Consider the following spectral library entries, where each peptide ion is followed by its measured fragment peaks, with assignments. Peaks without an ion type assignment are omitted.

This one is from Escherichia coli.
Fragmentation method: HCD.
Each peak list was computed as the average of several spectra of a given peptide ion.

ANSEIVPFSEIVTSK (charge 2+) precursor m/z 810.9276
1. m=1007.539 h=1.00 [y9]
2. m=461.203 h=0.67 [int(PFSE)]
3. m=217.081 h=0.52 [int(SE)]
4. m=186.087 h=0.51 [b2]
5. m=330.166 h=0.45 [int(SEI)]
6. m=574.287 h=0.40 [int(PFSEI)]
7. m=384.151 h=0.35 [b4-H2O]
8. m=217.133 h=0.33 [int(PF-CO)]
9. m=255.109 h=0.33 [b3-H2O]
10. m=245.128 h=0.32 [int(PF)]
11. m=385.134 h=0.28 [b4-NH3]
12. m=1106.608 h=0.28 [y10]
13. m=402.161 h=0.28 [b4]
14. m=434.260 h=0.26 [y4]
15. m=335.192 h=0.25 [y3]
16. m=273.119 h=0.25 [b3]
17. m=332.160 h=0.24 [int(PFS)]
18. m=120.081 h=0.22 [immonium F]
19. m=169.061 h=0.21 [b2-NH3]
20. m=129.102 h=0.20 [y1-H2O]
21. m=185.165 h=0.19 [int(IV-CO)]
22. m=202.082 h=0.18 [int(NS)]
23. m=197.128 h=0.17 [int(VP)]
24. m=234.145 h=0.16 [y2]
25. m=147.113 h=0.16 [y1]
26. m=312.155 h=0.16 [int(SEI-H2O)]
27. m=331.125 h=0.16 [int(NSE)]
28. m=199.071 h=0.16 [int(SE-H2O)]
29. m=213.159 h=0.16 [int(IV)]
30. m=215.139 h=0.14 [int(EI-CO)]
31. m=243.133 h=0.13 [int(EI)]
32. m=498.219 h=0.13 [b5-NH3]
33. m=763.420 h=0.12 [y7]
34. m=313.114 h=0.12 [int(NSE-H2O)]
35. m=201.123 h=0.12 [int(VT)]
36. m=497.235 h=0.11 [b5-H2O]
37. m=169.133 h=0.11 [int(VP-CO)]
38. m=189.087 h=0.11 [int(TS)]
39. m=515.246 h=0.10 [b5]
40. m=314.149 h=0.10 [int(PFS-H2O)]
41. m=256.091 h=0.10 [b3-NH3]
42. m=1219.692 h=0.10 [y11]
43. m=130.086 h=0.10 [y1-NH3]
Reliability: 0.99

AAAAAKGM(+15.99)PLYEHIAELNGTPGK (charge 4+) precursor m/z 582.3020
1. m=115.087 h=1.00 [a2]
2. m=143.082 h=0.82 [b2]
3. m=301.187 h=0.72 [y3]
4. m=573.303 h=0.63 [y6]
5. m=129.102 h=0.60 [y1-H2O]
6. m=136.076 h=0.47 [immonium Y]
7. m=729.039 h=0.35 [y21+++ isotope]
8. m=110.072 h=0.29 [immonium H]
9. m=147.113 h=0.29 [y1]
10. m=886.468 h=0.25 [y9]
11. m=356.194 h=0.24 [b5]
12. m=214.119 h=0.20 [b3]
13. m=728.711 h=0.15 [y21+++]
14. m=130.086 h=0.13 [y1-NH3]
15. m=200.140 h=0.12 [int(AK)]
16. m=459.258 h=0.10 [y5]
17. m=285.158 h=0.10 [b4]
18. m=752.385 h=0.10 [y22+++]
19. m=204.134 h=0.10 [y2]
20. m=155.081 h=0.07 [int(PG)]
Reliability: 0.99

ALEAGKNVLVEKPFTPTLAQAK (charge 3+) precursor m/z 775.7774
1. m=1073.606 h=1.00 [y10]
2. m=728.435 h=0.42 [y7]
3. m=240.136 h=0.33 [int(EK-H2O)]
4. m=185.130 h=0.29 [b2]
5. m=829.488 h=0.18 [y8]
6. m=1124.638 h=0.17 [b11]
7. m=995.594 h=0.17 [b10]
8. m=783.442 h=0.17 [b8]
9. m=896.526 h=0.16 [b9]
10. m=314.174 h=0.14 [b3]
11. m=537.307 h=0.12 [y10++]
12. m=976.554 h=0.12 [y9]
13. m=1071.110 h=0.11 [y20++]
14. m=1006.590 h=0.10 [y19++]
15. m=245.130 h=0.10 [int(PF)]
16. m=601.355 h=0.09 [y11++]
17. m=417.250 h=0.09 [y4]
18. m=971.071 h=0.09 [y18++]
19. m=218.152 h=0.09 [y2]
20. m=217.136 h=0.08 [int(PF-CO)]
21. m=1330.747 h=0.07 [y12]
22. m=1201.702 h=0.07 [y11]
23. m=684.373 h=0.07 [b7]
24. m=878.510 h=0.07 [y16++]
25. m=258.146 h=0.06 [int(EK)]
26. m=528.302 h=0.06 [y10-H2O++]
27. m=714.410 h=0.05 [y20+++]
28. m=329.185 h=0.05 [y3-NH3]
29. m=770.109 h=0.05 [p-NH3+++]
30. m=868.532 h=0.05 [a9]
31. m=186.126 h=0.04 [int(GK)]
32. m=570.330 h=0.04 [b6]
33. m=385.211 h=0.04 [b4]
34. m=327.206 h=0.04 [int(NVL)]
35. m=889.501 h=0.04 [b17-H2O++]
36. m=406.240 h=0.04 [y8-H2O++]
37. m=1107.623 h=0.03 [b11-NH3]
38. m=346.215 h=0.03 [y3]
39. m=766.422 h=0.03 [b8-NH3]
40. m=671.395 h=0.03 [y19+++]
41. m=328.203 h=0.03 [y3-H2O]
42. m=942.553 h=0.03 [y17++]
43. m=675.398 h=0.03 [b13++]
44. m=752.106 h=0.03 [y21+++]
45. m=357.217 h=0.03 [a4]
Reliability: 0.99